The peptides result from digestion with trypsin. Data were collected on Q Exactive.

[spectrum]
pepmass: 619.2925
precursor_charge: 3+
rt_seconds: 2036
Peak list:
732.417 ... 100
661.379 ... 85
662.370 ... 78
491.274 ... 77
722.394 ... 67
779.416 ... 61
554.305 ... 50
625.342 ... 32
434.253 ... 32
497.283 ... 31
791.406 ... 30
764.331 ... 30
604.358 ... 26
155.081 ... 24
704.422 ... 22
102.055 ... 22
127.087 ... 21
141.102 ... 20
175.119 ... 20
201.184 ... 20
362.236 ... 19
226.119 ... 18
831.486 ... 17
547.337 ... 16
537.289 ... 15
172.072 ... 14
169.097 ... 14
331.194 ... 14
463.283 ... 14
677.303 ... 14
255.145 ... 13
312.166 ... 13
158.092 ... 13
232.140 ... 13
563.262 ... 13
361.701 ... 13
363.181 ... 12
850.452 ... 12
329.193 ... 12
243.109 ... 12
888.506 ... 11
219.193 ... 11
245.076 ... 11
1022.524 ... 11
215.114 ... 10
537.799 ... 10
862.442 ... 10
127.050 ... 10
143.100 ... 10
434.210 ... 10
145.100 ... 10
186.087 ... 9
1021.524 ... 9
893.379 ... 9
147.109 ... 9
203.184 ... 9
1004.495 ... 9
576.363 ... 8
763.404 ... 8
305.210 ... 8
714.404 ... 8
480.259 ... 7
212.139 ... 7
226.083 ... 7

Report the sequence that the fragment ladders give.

Precursor record: m/z 619.2925 | charge 3+ | neutral mass 1854.856 Da.

y ions, from the C-terminus, starting at water plus a proton (19.018):
y1 175.119: +156.101 = R
y2 232.140: +57.021 = G
y3 363.181: +131.041 = M
y4 434.210: +71.029 = A
y5 563.262: +129.052 = E
y6 677.303: +114.041 = N
y7 764.331: +87.028 = S
y8 893.379: +129.048 = E
From the final y ion to the whole peptide (MH+): 962.48 = an unread stretch

b ions, from the N-terminus, starting at a proton (1.007):
b1 434.253: +433.246 = E with the terminal +304.21
b2 547.337: +113.084 = L/I
b3 662.370: +115.033 = D
b4 791.406: +129.036 = E
b5 862.442: +71.036 = A

Between the cleavages of b 862.442 and y 893.379, by the precursor mass: 101.05 = T

matched_peptide = (itraq8)-ELDEATESNEAMGR; calculated_mass = 1854.857 Da. Note that the steps do not separate L from I.

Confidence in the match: almost certain, 99%
Annotated peaks: {"175.12": "y1", "232.14": "y2", "363.18": "y3", "434.21": "y4", "563.26": "y5", "677.30": "y6", "764.33": "y7", "893.38": "y8", "434.25": "b1", "547.34": "b2", "662.37": "b3", "791.41": "b4", "862.44": "b5", "158.09": "y1-NH3", "215.11": "y2-NH3", "102.06": "immonium E"}
Likely interfering peptide: (itraq8)-GEIGAVGNAGPAGPAGPR, 3+, precursor 618.00. Ions: y3 329.19, b2 491.27, y5 497.28, y6 554.31, b3 604.36, y7 625.34, b4 661.38, y8 722.39, b5 732.42, y9 779.42, b6 831.49, y10 850.45, b7 888.51, y12 1021.52